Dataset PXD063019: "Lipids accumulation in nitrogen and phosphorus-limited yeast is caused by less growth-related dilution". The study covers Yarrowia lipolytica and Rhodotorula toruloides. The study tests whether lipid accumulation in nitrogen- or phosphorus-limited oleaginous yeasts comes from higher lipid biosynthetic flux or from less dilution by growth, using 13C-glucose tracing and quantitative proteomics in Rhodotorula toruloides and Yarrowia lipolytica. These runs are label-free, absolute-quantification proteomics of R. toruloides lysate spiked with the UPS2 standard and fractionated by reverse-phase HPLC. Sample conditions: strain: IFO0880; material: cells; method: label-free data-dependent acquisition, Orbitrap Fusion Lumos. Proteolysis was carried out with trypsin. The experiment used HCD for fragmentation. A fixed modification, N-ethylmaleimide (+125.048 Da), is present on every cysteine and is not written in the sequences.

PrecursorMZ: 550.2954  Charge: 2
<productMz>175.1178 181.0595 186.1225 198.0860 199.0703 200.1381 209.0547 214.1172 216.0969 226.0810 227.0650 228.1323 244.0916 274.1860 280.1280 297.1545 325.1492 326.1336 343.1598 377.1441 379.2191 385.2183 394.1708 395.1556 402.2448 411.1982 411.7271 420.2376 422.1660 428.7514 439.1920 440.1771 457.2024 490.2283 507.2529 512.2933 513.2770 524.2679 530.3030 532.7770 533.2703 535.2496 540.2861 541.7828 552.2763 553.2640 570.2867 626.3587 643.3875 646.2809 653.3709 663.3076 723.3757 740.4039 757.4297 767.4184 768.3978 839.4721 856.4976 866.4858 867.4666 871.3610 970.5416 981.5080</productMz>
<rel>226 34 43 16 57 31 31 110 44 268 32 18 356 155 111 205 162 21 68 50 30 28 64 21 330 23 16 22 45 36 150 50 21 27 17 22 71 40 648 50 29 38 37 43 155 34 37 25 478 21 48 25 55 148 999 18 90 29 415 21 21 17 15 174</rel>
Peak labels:
ion	m/z
y1	175.1178
y2	274.1860
y3	402.2448
y4	530.3030
y5	643.3875
y6	757.4297
y6²⁺	379.2191
y7	856.4976
y7²⁺	428.7514
y8	970.5416
b2	244.0916
b3	343.1598
b4	457.2024
b5	570.2867
y3-NH3	385.2183
y4-H2O	512.2933
y4-NH3	513.2770
y5-NH3	626.3587
y6-NH3	740.4039
y7-NH3	839.4721
y7-NH3²⁺	420.2376
b2-H2O	226.0810
b2-NH3	227.0650
b3-H2O	325.1492
b3-NH3	326.1336
b4-H2O	439.1920
b4-NH3	440.1771
b5-H2O	552.2763
b5-NH3	553.2640
a2	216.0969
p-NH3²⁺	541.7828
int(NV-CO)	186.1225
int(NL-CO)	200.1381
int(NV)	214.1172
int(NL)	228.1323
Match: ENVNLQQVR
Confidence: near certain
Formula: C45H78N16O16; Calculated mass: 1098.5782 Da; Precursor mass error: -1.7 ppm; Share of listed intensity explained: 79%; Bonds covered: 8 of 8; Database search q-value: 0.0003; Precursor neutral mass: 1098.576 Da